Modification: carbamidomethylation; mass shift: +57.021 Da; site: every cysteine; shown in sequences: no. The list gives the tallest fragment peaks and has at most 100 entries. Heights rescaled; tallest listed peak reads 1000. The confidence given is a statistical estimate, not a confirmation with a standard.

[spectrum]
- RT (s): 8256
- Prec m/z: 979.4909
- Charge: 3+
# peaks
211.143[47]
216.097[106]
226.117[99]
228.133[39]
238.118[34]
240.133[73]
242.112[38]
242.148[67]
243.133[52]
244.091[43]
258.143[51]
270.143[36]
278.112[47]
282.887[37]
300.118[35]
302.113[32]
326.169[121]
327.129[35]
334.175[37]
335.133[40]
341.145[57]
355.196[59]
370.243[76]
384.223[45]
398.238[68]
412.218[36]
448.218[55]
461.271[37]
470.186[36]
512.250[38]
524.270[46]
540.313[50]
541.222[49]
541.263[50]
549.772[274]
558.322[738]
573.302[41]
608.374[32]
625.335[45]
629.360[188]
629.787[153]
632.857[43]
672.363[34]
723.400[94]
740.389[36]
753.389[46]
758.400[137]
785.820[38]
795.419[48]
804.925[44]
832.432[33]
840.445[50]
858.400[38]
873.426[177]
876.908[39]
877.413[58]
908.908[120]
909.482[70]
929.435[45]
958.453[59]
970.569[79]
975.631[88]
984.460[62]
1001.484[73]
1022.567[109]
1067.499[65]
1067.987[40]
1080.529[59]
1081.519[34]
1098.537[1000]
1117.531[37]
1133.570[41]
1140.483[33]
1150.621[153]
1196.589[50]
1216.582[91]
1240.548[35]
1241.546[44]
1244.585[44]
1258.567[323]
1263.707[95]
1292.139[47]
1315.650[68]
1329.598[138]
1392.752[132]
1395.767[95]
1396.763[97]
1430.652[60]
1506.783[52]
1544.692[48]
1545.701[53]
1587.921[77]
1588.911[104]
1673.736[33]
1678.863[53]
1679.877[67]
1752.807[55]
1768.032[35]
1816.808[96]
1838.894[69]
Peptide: KAPTPLDWLQLENTACPQDEAPGSGLK - very strong
PTMs: only the fixed ones; Elemental formula: C128H202N34O43S; Monoisotopic mass: 2935.4386 Da; From protein: SUMO-activating enzyme subunit 2 (UBA2, A0A671UV35); Observed mass: 2935.451 Da
What each peak is: int PL 211.14, int NT 216.10, int PQ 226.12, int SGL-H2O 240.13, int PGS 242.11, int LQ 242.15, int LE 243.13, int EN 244.09, int SGL 258.14, int APT 270.14, int DW 302.11, int PLD 326.17, int PQD 341.15, a4 370.24, b4 398.24, int PGSGL 412.22, y5 461.27, int PQDE 470.19, int PLDW 512.25, int PTPLD 524.27, y6-H2O 540.31, int PQDEA 541.22, y11-NH3²⁺ 541.26, y11²⁺ 549.77, y6 558.32, b6 608.37, int PLDWL 625.34, y7 629.36, y12²⁺ 629.79, b7 723.40, y8-H2O 740.39, int PLDWLQ 753.39, y8 758.40, b14-H2O²⁺ 795.42, y9 873.43, b8 909.48, y10-NH3 984.46, y10 1001.48, b9 1022.57, y11-H2O 1080.53, y11-NH3 1081.52, y11 1098.54, b10 1150.62, y12-H2O 1240.55, y12-NH3 1241.55, y12 1258.57, b11 1263.71, y13 1329.60, b12 1392.75, y14 1430.65, b13 1506.78, y15 1544.69, y15 M+1 1545.70, y16 1673.74, b15 1678.86, b15 M+1 1679.88, b16 1838.89

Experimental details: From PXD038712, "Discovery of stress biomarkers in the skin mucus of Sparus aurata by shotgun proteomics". The origin of the sample is Sparus aurata. Experimental condition: material: skin mucus; treatment: hypoxia. Enzyme: trypsin. Spectrometer: Q Exactive.